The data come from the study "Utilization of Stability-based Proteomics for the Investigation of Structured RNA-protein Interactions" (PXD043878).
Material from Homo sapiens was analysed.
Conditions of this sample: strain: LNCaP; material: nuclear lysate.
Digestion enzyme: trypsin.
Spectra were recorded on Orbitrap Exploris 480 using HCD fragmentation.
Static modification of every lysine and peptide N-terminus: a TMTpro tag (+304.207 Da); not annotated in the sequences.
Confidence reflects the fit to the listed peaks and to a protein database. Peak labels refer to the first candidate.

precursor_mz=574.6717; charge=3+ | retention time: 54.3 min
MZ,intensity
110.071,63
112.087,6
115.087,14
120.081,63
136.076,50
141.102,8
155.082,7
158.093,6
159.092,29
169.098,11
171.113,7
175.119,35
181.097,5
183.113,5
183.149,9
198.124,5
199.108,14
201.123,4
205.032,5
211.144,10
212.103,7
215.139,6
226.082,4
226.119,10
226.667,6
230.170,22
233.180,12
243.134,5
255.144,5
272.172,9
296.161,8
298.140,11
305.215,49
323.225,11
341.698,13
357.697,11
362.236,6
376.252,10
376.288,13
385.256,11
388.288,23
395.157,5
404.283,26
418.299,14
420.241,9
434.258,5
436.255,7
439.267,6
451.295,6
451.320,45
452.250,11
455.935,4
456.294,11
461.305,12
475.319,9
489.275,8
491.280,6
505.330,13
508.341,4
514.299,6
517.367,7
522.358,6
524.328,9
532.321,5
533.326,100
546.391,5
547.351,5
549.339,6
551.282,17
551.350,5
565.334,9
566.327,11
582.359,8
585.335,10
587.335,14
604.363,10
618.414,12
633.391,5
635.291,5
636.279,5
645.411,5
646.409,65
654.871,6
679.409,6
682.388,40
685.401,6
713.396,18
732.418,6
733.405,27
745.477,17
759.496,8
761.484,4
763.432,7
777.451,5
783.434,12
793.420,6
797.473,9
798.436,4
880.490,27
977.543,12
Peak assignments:
- 175.12: y1 +R
- 272.17: y2 +P
- 385.26: y3 +I
- 514.30: y4 +E
- 585.34: y5 +A
- 682.39: y6 +P
- 341.70: y6++
- 783.43: y7 +T
- 880.49: y8 +P
- 977.54: y9 +P
- 489.28: y9++
- 404.28: b1 +V
- 533.33: b2 +E
- 646.41: b3 +L
- 745.48: b4 +V
- 158.09: y1-NH3
- 255.14: y2-NH3
- 376.29: a1
- 505.33: a2
- 618.41: a3
- 296.16: int(PPT)
- 298.14: int(PAE)
- 112.09: imm. R-NH3
- 305.22: intact tag
Candidate sequences: {"VELVPPTPAEIPR": 0.99}
Mods: only the fixed ones | Formula: C73[13C]7H133N17[15N]2O22 | Calculated mass: 1721.0048 Da | Backbone bonds with an ion: 12 of 12 | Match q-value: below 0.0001 | Neutral mass: 1720.993 Da